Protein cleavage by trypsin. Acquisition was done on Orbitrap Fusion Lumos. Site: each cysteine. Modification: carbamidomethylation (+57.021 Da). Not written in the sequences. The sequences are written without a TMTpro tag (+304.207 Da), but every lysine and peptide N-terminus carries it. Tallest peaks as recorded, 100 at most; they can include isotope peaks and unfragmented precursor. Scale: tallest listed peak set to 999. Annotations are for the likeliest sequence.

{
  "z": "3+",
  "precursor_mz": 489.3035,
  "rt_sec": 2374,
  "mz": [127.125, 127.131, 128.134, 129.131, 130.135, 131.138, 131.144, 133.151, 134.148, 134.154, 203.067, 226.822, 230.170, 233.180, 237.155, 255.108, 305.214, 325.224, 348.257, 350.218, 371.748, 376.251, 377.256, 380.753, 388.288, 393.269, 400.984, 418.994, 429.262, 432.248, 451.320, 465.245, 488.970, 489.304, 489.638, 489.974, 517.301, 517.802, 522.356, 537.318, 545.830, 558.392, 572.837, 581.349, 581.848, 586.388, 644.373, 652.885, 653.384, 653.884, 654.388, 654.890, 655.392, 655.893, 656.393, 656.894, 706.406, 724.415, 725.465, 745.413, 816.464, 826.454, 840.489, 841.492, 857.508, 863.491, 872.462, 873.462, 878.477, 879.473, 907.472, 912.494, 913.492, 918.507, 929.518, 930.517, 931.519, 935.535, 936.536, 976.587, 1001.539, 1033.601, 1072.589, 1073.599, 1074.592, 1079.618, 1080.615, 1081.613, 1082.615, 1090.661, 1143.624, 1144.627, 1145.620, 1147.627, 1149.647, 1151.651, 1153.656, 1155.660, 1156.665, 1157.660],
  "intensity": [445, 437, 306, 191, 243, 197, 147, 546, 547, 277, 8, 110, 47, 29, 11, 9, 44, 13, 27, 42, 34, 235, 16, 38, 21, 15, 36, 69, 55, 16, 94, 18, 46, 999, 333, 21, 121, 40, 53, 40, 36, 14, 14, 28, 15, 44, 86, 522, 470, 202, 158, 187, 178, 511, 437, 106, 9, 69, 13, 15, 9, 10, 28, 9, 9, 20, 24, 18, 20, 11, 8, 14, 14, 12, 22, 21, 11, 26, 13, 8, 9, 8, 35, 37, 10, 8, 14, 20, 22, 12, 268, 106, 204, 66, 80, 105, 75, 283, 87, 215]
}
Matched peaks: 451.320 (y1 +K), 522.356 (y2 +A), 724.415 (y4 +DS), 1090.661 (y7 +PLR), 545.830 (y7^2+), 376.251 (b1 +A), 586.388 (b3 +PL), 371.748 (b4^2+ +R), 857.508 (b5 +D), 429.262 (b5^2+), 706.406 (y4-H2O), 863.491 (y5-NH3), 432.248 (y5-NH3^2+), 537.318 (y7-NH3^2+), 725.465 (b4-NH3), 840.489 (b5-NH3), 348.257 (a1), 558.392 (a3), 489.304 (p^3+), 305.214 (cleaved tag), 127.125 (reporter ion), 127.131 (reporter ion), 128.134 (reporter ion), 129.131 (reporter ion), 130.135 (reporter ion), 131.138 (reporter ion), 131.144 (reporter ion), 133.151 (reporter ion), 134.148 (reporter ion), 134.154 (reporter ion), 377.256 (b1 M+1), 489.638 (p^3+ M+1), 489.974 (p^3+ M+2), 841.492 (b5-NH3 M+1)
Proposed peptides:
1. APLRDSAK	99%
Monoisotopic mass: 1464.8910 Da
Bonds covered: 6 of 7
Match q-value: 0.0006